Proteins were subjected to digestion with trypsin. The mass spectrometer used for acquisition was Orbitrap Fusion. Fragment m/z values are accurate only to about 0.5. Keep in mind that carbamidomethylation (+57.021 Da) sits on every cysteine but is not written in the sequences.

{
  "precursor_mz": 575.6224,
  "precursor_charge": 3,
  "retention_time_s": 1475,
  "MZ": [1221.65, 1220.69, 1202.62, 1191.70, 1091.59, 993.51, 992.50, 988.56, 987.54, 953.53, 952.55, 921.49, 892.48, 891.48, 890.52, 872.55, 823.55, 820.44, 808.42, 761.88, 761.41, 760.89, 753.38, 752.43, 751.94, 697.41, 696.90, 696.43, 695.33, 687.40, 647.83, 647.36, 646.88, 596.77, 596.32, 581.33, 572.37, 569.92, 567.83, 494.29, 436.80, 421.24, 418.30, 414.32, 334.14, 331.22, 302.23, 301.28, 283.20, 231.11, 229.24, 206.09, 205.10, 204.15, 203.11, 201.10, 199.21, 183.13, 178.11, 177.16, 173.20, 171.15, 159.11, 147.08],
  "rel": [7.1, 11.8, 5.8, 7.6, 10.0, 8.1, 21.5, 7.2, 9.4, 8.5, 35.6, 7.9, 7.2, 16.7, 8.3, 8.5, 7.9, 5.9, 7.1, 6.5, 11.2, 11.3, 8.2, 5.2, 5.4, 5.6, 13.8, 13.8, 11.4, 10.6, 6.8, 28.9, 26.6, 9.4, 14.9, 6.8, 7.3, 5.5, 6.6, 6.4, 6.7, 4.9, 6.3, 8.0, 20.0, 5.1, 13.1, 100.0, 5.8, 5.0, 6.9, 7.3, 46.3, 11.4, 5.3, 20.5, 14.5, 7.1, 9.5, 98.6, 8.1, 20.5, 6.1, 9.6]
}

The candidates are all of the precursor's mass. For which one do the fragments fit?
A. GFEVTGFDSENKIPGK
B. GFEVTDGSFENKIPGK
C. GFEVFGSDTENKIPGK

Option A. Matched b and y ions by option: 17 for A, 12 for B and 10 for C.

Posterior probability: 99%
Peak annotations:
mz,ion
147.08,y1
204.15,y2
301.28,y3
414.32,y4
872.55,y8
436.80,y8^2+
987.54,y9
494.29,y9^2+
567.83,y10^2+
1191.70,y11
596.32,y11^2+
646.88,y12^2+
696.43,y13^2+
760.89,y14^2+
205.10,b2
334.14,b3
283.20,y3-H2O
687.40,y13-H2O^2+
751.94,y14-H2O^2+
418.30,b8-H2O^2+
177.16,a2
988.56,y9 13C